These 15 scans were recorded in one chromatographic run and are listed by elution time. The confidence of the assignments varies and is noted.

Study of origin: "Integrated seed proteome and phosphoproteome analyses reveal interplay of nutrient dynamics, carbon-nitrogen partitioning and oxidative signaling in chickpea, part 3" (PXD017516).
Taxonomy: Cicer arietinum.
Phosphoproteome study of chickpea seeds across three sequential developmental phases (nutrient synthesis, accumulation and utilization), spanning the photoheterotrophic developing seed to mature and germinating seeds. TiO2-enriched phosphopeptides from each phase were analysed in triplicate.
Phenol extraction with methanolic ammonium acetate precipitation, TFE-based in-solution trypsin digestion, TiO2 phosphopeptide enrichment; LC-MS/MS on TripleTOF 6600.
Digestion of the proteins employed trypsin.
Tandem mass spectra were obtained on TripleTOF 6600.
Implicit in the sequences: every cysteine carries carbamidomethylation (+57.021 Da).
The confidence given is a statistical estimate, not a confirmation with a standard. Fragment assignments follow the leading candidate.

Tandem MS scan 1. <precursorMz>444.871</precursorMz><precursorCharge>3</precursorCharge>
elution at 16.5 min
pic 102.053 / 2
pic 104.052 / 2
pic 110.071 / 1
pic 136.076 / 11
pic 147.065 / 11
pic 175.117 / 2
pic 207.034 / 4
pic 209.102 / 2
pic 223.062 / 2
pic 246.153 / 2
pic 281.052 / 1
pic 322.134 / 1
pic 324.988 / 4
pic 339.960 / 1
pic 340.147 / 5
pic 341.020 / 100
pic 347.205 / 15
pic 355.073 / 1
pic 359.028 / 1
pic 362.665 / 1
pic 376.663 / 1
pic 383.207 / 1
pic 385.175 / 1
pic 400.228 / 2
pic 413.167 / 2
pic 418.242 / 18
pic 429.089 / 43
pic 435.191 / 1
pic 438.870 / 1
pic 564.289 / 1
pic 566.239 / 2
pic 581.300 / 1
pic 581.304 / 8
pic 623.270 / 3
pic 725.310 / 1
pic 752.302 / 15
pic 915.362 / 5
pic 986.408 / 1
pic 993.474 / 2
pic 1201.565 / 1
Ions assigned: [(175.117, "y1 +R"), (246.153, "y2 +A"), (347.205, "y3 +T"), (418.242, "y4 +A"), (581.304, "y5 +Y"), (993.474, "y9"), (1201.565, "y11 +AH"), (340.147, "b3 +MAH"), (566.239, "b5 +PE"), (623.270, "b6 +G"), (752.302, "b7 +E"), (915.362, "b8 +Y"), (986.408, "b9 +A"), (400.228, "y4-H2O"), (322.134, "b3-H2O"), (438.870, "precursor-H2O+++"), (413.167, "PEGE internal"), (104.052, "M immonium"), (110.071, "H immonium"), (136.076, "Y immonium")]
Sequence: MAHPEGEYATAR (very strong)
Molecular formula: C56H85N17O19S | Bond coverage: 9 of 11 | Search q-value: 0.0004

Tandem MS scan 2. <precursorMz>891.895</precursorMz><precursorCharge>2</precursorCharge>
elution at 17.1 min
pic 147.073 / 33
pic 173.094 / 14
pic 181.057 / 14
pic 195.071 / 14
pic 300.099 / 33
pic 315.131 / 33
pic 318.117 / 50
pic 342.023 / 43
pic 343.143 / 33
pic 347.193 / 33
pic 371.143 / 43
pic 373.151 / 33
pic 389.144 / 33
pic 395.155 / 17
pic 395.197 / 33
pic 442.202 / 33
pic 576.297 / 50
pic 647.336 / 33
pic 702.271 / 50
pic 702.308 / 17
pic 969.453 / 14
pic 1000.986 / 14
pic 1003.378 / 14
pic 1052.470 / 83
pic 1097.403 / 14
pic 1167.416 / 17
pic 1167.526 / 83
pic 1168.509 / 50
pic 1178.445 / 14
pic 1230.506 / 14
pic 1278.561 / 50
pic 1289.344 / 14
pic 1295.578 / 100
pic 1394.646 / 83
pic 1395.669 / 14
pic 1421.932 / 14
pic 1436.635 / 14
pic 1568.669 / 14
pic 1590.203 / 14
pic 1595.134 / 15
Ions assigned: [(347.193, "y3 +AEK"), (576.297, "y5 +TQ"), (647.336, "y6 +A"), (1052.470, "y11"), (1167.526, "y12 +D"), (1295.578, "y13 +Q"), (1394.646, "y14 +V"), (318.117, "b3 +EMG"), (389.144, "b4 +A"), (1278.561, "y13-NH3"), (300.099, "b3-H2O"), (371.143, "b4-H2O"), (173.094, "AT internal")]
Sequence: EMGAVQDSSGSSATQAEK (strong)
Molecular formula: C69H115N21O32S | Bond coverage: 8 of 17 | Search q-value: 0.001 | Organism: Cicer arietinum

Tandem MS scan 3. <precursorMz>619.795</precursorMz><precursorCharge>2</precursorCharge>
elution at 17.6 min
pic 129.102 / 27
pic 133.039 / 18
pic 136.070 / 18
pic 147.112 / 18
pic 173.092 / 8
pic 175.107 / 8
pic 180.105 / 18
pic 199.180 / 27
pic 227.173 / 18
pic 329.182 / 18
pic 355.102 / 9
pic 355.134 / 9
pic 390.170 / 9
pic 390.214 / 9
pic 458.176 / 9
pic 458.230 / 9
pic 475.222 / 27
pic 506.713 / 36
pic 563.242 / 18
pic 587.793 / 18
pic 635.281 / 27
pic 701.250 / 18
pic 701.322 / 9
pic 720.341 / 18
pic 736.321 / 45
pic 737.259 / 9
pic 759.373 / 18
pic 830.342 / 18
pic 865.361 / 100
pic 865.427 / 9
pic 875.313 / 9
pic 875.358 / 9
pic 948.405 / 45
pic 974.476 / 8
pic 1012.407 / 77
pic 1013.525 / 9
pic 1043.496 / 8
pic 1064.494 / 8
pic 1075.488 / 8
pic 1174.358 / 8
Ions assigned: [(147.112, "y1 +K"), (635.281, "y5"), (736.321, "y6 +T"), (865.361, "y7 +E"), (1012.407, "y8 +M[+15.9949]"), (506.713, "y8++"), (563.242, "y9++ +L"), (227.173, "b2 +LL"), (129.102, "y1-H2O"), (329.182, "y3-H2O"), (458.230, "y4-NH3"), (948.405, "y8-CH4SO"), (875.358, "b7-NH3"), (199.180, "a2")]
Sequence: LLM[+15.9949]ETCQEAK (strong)
Molecular formula: C50H87N13O19S2 | Bond coverage: 6 of 9 | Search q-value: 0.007 | Organism: Cicer arietinum

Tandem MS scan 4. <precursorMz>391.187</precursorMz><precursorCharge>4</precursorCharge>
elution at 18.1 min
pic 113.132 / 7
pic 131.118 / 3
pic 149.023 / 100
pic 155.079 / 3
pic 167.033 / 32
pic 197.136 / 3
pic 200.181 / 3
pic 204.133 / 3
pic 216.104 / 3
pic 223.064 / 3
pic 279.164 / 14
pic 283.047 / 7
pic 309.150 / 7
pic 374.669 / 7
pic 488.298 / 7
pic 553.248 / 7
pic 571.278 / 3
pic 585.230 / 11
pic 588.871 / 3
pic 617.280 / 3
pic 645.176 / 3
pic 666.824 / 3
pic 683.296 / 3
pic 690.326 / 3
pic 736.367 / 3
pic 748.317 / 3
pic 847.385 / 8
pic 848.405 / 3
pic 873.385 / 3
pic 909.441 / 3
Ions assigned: [(617.280, "b6"), (748.317, "b7 +M"), (374.669, "b7++"), (847.385, "b8 +V")]
Sequence: VHDAGHMVPMDQPK (weak)

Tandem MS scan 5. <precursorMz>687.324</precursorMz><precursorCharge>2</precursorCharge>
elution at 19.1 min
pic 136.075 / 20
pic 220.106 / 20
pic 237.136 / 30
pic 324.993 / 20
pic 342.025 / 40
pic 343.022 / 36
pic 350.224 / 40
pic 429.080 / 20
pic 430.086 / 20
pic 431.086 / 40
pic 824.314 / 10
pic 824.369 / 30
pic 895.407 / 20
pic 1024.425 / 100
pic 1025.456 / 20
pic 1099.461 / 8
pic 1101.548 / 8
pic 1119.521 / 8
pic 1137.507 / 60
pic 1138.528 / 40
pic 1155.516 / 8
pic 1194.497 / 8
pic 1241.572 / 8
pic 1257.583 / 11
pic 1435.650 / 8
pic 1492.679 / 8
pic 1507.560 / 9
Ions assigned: [(824.369, "y7"), (895.407, "y8 +A"), (1024.425, "y9 +E"), (1137.507, "y10 +I"), (237.136, "b2 +VH"), (350.224, "b3 +I"), (1119.521, "y10-H2O"), (1257.583, "y11-NH3"), (136.075, "Y immonium")]
Sequence: VHIEAYGEGNER (strong)
Molecular formula: C58H88N18O21 | Bond coverage: 4 of 11 | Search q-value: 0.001 | Organism: Cicer arietinum

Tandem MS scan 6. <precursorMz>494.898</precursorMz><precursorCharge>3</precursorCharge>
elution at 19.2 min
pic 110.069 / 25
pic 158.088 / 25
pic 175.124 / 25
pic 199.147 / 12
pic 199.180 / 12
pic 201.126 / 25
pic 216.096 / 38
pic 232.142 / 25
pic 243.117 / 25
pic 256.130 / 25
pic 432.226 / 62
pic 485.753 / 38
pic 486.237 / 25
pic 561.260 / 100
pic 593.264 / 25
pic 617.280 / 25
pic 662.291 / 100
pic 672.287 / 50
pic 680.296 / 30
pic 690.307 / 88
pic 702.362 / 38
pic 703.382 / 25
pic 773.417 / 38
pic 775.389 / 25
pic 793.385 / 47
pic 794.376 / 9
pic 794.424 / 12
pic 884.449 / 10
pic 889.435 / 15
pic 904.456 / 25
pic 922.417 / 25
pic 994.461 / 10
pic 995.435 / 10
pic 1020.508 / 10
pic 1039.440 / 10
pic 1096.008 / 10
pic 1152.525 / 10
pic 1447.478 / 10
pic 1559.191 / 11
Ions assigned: [(432.226, "y4"), (561.260, "y5 +E"), (690.307, "y6 +E"), (593.264, "b6"), (680.296, "b7 +S"), (793.385, "b8 +L"), (922.417, "b9 +E"), (672.287, "y6-H2O"), (662.291, "b7-H2O"), (256.130, "PAS internal"), (110.069, "H immonium")]
Sequence: AHSEPASLEEAADR (strong)
Molecular formula: C60H95N19O25 | Bond coverage: 5 of 13 | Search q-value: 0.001 | Organism: Cicer arietinum

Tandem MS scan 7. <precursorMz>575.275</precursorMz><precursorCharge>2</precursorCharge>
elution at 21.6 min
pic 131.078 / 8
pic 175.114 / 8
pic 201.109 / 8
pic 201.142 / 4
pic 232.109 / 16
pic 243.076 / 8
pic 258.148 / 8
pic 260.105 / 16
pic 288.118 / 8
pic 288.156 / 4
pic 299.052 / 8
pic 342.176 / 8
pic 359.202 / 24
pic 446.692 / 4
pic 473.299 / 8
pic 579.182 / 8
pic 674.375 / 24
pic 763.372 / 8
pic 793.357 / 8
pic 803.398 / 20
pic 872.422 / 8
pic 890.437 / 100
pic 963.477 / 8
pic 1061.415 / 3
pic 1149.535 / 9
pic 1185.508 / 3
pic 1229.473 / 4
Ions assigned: [(359.202, "y3 +PSR"), (803.398, "y7"), (890.437, "y8 +S"), (260.105, "b2 +VC"), (342.176, "y3-NH3"), (872.422, "y8-H2O"), (232.109, "a2"), (1149.535, "precursor"), (288.118, "SEA internal")]
Sequence: VCSEAMLPSR (strong)
Molecular formula: C46H80N14O16S2 | Bond coverage: 3 of 9 | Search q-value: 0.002 | Organism: Cicer arietinum

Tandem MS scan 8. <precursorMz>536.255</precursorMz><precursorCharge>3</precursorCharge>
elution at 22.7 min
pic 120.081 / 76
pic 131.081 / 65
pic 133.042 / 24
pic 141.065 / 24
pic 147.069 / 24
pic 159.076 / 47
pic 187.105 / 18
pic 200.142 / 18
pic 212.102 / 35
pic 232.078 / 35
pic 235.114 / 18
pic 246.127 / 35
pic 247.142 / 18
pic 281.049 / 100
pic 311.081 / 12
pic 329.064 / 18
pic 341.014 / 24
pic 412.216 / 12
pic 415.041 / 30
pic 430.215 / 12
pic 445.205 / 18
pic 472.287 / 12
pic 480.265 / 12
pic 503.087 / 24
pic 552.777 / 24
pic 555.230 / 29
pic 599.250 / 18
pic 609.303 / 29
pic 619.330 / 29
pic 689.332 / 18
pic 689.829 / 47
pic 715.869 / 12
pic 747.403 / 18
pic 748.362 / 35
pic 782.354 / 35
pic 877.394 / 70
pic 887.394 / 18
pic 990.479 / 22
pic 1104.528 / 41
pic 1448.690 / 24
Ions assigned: [(619.330, "y5"), (748.362, "y6 +E"), (877.394, "y7 +E"), (990.479, "y8 +L"), (1104.528, "y9 +N"), (552.777, "y9++"), (609.303, "y10++ +I"), (689.332, "y11++ +C"), (1448.690, "y12 +A"), (159.076, "b2 +GT"), (141.065, "b2-H2O"), (212.102, "b3-H2O"), (599.250, "b6-H2O"), (131.081, "a2"), (133.042, "C(cam) immonium")]
Sequence: GTACINLEEYHTAK (very strong)
Molecular formula: C68H107N19O24S | Bond coverage: 8 of 13 | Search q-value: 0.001 | Organism: Cicer arietinum

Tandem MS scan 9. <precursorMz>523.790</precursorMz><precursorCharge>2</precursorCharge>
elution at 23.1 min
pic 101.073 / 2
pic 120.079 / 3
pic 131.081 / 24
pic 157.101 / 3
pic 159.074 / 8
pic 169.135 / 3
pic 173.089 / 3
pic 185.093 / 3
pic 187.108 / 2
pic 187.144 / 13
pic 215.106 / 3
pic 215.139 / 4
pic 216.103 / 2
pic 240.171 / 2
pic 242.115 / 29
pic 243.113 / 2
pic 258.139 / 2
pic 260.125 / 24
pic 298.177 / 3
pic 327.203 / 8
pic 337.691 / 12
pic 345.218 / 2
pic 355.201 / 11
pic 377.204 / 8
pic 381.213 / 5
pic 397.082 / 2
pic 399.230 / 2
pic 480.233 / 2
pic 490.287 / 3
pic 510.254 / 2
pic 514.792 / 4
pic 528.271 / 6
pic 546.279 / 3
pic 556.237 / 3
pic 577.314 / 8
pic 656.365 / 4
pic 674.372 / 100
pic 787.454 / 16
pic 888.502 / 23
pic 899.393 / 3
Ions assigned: [(377.204, "y3 +TEK"), (490.287, "y4 +I"), (577.314, "y5 +S"), (674.372, "y6 +P"), (337.691, "y6++"), (787.454, "y7 +L"), (888.502, "y8 +T"), (159.074, "b2 +SA"), (260.125, "b3 +T"), (656.365, "y6-H2O"), (242.115, "b3-H2O"), (355.201, "b4-H2O"), (131.081, "a2"), (514.792, "precursor-H2O++"), (185.093, "PS internal"), (187.144, "TL-CO internal"), (215.139, "TL internal"), (298.177, "LPS internal")]
Sequence: SATLPSITEK (very strong)
Molecular formula: C45H79N11O17 | Bond coverage: 6 of 9 | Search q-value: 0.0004

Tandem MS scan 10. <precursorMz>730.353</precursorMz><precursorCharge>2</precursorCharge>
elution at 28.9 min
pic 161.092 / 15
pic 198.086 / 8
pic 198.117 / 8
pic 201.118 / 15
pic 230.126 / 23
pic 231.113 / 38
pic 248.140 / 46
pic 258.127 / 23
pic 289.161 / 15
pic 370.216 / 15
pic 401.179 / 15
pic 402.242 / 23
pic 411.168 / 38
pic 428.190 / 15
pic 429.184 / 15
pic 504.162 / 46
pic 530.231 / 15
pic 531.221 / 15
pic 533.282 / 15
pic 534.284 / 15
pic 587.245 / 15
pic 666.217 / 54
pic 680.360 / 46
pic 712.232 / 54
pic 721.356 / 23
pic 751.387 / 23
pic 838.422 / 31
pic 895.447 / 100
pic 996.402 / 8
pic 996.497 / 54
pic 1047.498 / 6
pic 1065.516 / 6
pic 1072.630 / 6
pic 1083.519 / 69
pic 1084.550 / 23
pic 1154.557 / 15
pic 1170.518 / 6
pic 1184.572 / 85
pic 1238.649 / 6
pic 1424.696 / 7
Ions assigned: [(289.161, "y3 +GGR"), (402.242, "y4 +I"), (533.282, "y5 +M"), (680.360, "y6 +F"), (751.387, "y7 +A"), (838.422, "y8 +S"), (895.447, "y9 +G"), (996.497, "y10 +T"), (1083.519, "y11 +S"), (1184.572, "y12 +T"), (1065.516, "y11-H2O"), (258.127, "b2-H2O"), (248.140, "a2"), (721.356, "precursor-H2O++")]
Sequence: QFTSTGSAFMIGGR (very strong)
Molecular formula: C63H98N18O20S | Bond coverage: 10 of 13 | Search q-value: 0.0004

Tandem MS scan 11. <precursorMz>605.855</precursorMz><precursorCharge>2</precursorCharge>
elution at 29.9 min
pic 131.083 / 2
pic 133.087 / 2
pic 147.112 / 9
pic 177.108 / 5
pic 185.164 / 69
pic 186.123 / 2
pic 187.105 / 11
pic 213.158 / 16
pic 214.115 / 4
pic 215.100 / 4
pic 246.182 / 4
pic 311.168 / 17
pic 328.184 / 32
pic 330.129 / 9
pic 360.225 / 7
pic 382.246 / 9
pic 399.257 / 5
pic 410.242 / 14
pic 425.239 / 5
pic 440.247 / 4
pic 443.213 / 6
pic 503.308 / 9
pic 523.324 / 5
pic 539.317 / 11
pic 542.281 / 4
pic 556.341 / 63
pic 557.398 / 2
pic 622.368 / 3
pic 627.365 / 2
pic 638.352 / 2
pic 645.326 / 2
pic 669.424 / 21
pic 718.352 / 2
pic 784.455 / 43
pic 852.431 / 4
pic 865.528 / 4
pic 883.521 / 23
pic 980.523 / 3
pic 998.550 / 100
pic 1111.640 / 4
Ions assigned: [(147.112, "y1 +K"), (246.182, "y2 +V"), (360.225, "y3 +N"), (556.341, "y5 +PV"), (669.424, "y6 +L"), (784.455, "y7 +D"), (883.521, "y8 +V"), (998.550, "y9 +D"), (1111.640, "y10 +I"), (213.158, "b2 +VI"), (328.184, "b3 +D"), (542.281, "b5 +VD"), (539.317, "y5-NH3"), (865.528, "y8-H2O"), (980.523, "y9-H2O"), (185.164, "a2"), (187.105, "DV-CO internal"), (215.100, "DV internal"), (311.168, "PVN internal"), (330.129, "DVD internal"), (410.242, "PVNV internal"), (425.239, "VDLP internal"), (443.213, "IDVD internal")]
Sequence: VIDVDLPVNVK (very strong)
Molecular formula: C55H95N13O17 | Bond coverage: 9 of 10 | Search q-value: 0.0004 | Organism: Cicer arietinum

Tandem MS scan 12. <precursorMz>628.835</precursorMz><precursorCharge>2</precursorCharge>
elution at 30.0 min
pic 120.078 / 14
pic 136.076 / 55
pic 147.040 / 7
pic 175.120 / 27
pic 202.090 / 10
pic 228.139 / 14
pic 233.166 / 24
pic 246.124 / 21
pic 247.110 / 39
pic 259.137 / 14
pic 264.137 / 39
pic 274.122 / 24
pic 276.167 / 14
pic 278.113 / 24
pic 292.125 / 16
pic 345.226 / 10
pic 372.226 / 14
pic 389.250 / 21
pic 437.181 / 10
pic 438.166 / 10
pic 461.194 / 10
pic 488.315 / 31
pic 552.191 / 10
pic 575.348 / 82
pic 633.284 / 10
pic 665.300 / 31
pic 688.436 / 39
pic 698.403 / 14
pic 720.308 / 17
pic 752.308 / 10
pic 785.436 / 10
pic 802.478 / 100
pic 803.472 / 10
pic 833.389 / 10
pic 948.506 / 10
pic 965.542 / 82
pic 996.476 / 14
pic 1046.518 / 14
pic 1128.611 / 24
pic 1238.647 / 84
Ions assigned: [(175.120, "y1 +R"), (276.167, "y2 +T"), (389.250, "y3 +L"), (488.315, "y4 +V"), (575.348, "y5 +S"), (688.436, "y6 +L"), (802.478, "y7 +N"), (965.542, "y8 +Y"), (1128.611, "y9 +Y"), (292.125, "b2 +QY"), (259.137, "y2-NH3"), (372.226, "y3-NH3"), (785.436, "y7-NH3"), (948.506, "y8-NH3"), (274.122, "b2-H2O"), (437.181, "b3-H2O"), (438.166, "b3-NH3"), (665.300, "b5-NH3"), (264.137, "a2"), (278.113, "YN internal"), (136.076, "Y immonium")]
Sequence: QYYNLSVLTR (very strong)
Molecular formula: C57H89N15O17 | Bond coverage: 9 of 9 | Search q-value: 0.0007 | Organism: Cicer arietinum

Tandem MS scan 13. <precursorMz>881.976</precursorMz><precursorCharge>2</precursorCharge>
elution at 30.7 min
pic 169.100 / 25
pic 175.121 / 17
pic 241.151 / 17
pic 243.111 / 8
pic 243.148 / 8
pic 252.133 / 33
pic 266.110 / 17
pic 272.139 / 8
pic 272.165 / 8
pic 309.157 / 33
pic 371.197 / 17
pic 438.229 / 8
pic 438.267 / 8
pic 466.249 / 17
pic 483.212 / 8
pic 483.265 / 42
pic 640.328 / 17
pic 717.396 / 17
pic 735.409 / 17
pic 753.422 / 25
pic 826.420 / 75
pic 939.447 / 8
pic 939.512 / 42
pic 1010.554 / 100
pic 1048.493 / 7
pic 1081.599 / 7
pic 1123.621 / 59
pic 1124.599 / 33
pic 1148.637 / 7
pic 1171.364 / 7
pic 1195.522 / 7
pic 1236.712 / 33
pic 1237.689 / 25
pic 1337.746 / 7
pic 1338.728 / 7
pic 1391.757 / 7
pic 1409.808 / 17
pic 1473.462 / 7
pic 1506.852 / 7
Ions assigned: [(175.121, "y1 +R"), (483.265, "y4 +PPN"), (826.420, "y8"), (939.512, "y9 +I"), (1010.554, "y10 +A"), (1123.621, "y11 +L"), (1236.712, "y12 +I"), (1337.746, "y13 +T"), (640.328, "b7"), (753.422, "b8 +L"), (272.139, "y2-NH3"), (466.249, "y4-NH3"), (1391.757, "y14-NH3"), (735.409, "b8-H2O"), (1148.637, "b13-H2O"), (169.100, "PA internal"), (309.157, "NPP internal")]
Sequence: AEGPATILAIGTANPPNR (strong)
Molecular formula: C76H127N23O25 | Bond coverage: 8 of 17 | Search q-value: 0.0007

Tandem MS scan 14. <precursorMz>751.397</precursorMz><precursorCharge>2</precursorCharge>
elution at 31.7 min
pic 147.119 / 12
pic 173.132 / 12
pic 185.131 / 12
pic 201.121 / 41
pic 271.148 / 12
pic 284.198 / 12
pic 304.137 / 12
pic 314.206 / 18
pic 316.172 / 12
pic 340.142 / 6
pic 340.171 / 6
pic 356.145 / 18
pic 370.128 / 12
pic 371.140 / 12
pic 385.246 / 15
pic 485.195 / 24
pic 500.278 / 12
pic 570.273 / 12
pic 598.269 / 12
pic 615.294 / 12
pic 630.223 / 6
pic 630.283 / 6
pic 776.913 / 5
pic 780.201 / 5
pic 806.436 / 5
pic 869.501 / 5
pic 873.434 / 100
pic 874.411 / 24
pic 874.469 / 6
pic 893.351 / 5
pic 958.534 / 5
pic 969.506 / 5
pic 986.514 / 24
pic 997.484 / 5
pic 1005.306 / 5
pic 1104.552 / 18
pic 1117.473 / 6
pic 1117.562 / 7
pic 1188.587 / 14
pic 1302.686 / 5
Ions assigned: [(873.434, "y7"), (986.514, "y8 +L"), (1117.562, "y9 +M"), (1188.587, "y10 +A"), (201.121, "b2 +TV"), (314.206, "b3 +I"), (385.246, "b4 +A"), (500.278, "y4-H2O"), (173.132, "a2"), (185.131, "IA internal"), (284.198, "VIA internal"), (316.172, "IAM internal"), (356.145, "PEE internal")]
Sequence: TVIAMLPEEELEK (strong)
Molecular formula: C66H112N14O23S | Bond coverage: 5 of 12 | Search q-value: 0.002 | Organism: Cicer arietinum

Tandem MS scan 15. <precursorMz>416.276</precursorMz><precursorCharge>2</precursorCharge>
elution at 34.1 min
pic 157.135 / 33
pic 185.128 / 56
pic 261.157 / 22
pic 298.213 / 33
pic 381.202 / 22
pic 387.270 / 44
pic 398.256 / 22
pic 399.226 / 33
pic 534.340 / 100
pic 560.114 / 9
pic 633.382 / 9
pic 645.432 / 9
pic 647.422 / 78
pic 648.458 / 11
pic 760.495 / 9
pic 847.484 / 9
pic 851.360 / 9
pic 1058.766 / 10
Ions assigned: [(387.270, "y3 +LVR"), (534.340, "y4 +F"), (647.422, "y5 +L"), (760.495, "y6 +L"), (185.128, "b2 +AL"), (298.213, "b3 +L"), (157.135, "a2"), (261.157, "LF internal")]
Sequence: ALLFLVR (very strong)
Molecular formula: C41H70N10O8 | Bond coverage: 4 of 6 | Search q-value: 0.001 | Organism: Cicer arietinum